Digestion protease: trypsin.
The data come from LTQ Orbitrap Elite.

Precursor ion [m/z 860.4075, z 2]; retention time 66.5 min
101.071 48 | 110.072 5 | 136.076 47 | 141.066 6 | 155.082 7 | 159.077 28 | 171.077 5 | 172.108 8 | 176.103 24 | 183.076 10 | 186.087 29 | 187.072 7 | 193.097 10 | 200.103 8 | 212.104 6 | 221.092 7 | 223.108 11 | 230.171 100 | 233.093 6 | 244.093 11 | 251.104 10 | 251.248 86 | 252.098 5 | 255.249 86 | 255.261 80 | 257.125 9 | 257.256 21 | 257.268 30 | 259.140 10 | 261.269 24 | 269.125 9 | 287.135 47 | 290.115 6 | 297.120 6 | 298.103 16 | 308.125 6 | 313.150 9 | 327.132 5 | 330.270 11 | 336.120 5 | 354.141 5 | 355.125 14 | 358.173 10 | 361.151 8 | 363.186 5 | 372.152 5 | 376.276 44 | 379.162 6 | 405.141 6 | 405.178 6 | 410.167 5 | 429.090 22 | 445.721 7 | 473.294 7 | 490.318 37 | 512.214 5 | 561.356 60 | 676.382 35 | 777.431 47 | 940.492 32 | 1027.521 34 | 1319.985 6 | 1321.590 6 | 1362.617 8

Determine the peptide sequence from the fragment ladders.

The precursor at m/z 860.4075, charge 2+, has a neutral mass of 1718.800 Da.

The y ladder begins at 19.018 (water plus a proton) and is read from the C-terminus:
y1 376.276: +357.258 = K(+229.16)
y2 490.318: +114.042 = N
y3 561.356: +71.038 = A
y4 676.382: +115.026 = D
y5 777.431: +101.049 = T
y6 940.492: +163.061 = Y
y7 1027.521: +87.029 = S
Final y -> MH+: 692.29 = a stretch that the mass alone does not identify

b series, N-terminal residue first, counted from a proton (1.007):
b2 159.077: +158.070 = possibly A + S, or G + T
b3 287.135: +128.058 = Q
b4 358.173: +71.038 = A

The complement of y 1027.521 lies 335.12 from b 358.173: a stretch that the mass alone does not identify

Result: [158.070]QA[335.12]SYTDANK(tmt), incomplete where a mass is shown.

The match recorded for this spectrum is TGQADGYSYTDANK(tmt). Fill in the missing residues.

TG weighs 158.069, for the gap of 158.070.
DGY weighs 335.112, for the gap of 335.12.
Its calculated mass is 1718.795 Da, and the precursor gives 1718.800.

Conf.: near certain, 99%
Fragment annotation: intact tag (230.171), y(3) (561.356), Q immonium (101.071), y(5) (777.431), b(3) (287.135), Y immonium (136.076), y(1) (376.276), y(2) (490.318), y(4) (676.382), y(7) (1027.521), y(6) (940.492), b(2) (159.077), int ADG (244.093), b(4) (358.173), a(3) (259.140), int GQA (257.125), b(3)-H2O (269.125), y(2)-NH3 (473.294), int GYS (308.125), b(2)-H2O (141.066), int GYS-H2O (290.115), int GQAD (372.152), int DGY (336.120), b(6)-H2O (512.214)